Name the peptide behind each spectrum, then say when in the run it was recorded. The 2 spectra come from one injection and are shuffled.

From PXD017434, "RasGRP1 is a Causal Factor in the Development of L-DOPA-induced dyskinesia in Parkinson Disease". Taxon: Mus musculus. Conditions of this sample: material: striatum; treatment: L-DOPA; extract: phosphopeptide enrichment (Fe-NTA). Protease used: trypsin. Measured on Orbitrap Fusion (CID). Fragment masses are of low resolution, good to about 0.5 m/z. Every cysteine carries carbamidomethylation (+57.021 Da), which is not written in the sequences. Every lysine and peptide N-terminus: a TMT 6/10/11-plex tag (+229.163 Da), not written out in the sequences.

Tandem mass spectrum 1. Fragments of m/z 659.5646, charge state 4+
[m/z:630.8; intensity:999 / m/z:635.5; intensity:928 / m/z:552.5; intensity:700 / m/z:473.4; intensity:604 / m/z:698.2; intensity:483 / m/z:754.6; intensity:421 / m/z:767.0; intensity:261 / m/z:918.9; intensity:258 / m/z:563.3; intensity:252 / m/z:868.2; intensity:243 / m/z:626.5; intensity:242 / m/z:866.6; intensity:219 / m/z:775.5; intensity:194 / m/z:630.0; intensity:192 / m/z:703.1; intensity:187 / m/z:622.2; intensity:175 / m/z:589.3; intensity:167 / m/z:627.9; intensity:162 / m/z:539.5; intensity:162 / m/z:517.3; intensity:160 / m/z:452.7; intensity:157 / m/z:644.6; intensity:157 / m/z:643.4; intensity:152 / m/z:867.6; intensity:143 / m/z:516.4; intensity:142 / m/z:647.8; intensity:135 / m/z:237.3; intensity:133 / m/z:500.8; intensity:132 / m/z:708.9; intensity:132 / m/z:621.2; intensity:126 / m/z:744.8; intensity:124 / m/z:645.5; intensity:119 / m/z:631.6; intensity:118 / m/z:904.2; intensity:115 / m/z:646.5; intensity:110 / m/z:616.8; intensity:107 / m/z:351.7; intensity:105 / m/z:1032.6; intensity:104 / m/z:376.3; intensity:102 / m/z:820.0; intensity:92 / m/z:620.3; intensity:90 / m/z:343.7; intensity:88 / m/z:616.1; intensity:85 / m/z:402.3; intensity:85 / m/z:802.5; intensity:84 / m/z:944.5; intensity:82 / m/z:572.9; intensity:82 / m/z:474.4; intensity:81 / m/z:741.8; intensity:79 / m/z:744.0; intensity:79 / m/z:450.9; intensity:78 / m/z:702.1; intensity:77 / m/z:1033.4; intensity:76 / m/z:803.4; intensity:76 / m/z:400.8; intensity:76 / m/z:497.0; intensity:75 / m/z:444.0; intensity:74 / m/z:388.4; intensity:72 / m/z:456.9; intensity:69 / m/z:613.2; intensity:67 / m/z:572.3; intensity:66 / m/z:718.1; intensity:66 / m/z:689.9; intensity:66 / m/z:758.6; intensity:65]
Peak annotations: 376.3 [y1 +K], 473.4 [y2 +P], 237.3 [y2^2], 400.8 [y4^2 +S[+79.9663]C], 500.8 [y6^2 +VT], 703.1 [y9^2 +YLQ], 767.0 [y10^2 +Q], 802.5 [y11^2 +A], 866.6 [y12^2 +Q], 589.3 [b3 +ETE], 775.5 [b5 +GE], 1032.6 [b7 +EQ], 552.5 [b8^2 +A], 698.2 [b10^2 +QY], 754.6 [b11^2 +L], 868.2 [b13^2 +QV], 918.9 [b14^2 +T], 718.1 [y10-H3PO4^2], 635.5 [prec-H3PO4^4], 474.4 [y2 M+1]
Suggested sequence: ETEGEEQAQYLQVTS[+79.9663]CPK
Reliability: 0.95
Could also be: nothing close
RT (min): 118.8

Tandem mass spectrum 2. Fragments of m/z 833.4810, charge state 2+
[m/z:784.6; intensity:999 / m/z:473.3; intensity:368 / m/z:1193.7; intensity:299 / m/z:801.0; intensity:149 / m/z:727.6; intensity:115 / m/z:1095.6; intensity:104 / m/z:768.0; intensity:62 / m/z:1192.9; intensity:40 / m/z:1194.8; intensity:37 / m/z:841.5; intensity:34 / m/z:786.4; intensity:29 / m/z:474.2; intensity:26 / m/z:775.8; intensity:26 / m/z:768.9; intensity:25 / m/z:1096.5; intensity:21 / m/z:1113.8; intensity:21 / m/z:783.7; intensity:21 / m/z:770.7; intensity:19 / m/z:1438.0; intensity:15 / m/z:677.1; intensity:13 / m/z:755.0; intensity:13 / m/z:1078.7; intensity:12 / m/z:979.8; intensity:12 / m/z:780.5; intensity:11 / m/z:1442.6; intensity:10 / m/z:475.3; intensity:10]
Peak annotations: 473.3 [y2 +PK], 841.5 [y6], 1078.7 [b6], 1193.7 [b7 +D], 727.6 [b3-H3PO4], 1095.6 [b7-H3PO4], 1192.9 [b8-H3PO4], 784.6 [prec-H3PO4^2], 474.2 [y2 M+1], 1096.5 [b7-H3PO4 M+1], 1194.8 [b7 M+1]
Suggested sequence: AKS[+79.9663]PGVDPK
Reliability: 0.99
Could also be: nothing close
RT (min): 52.9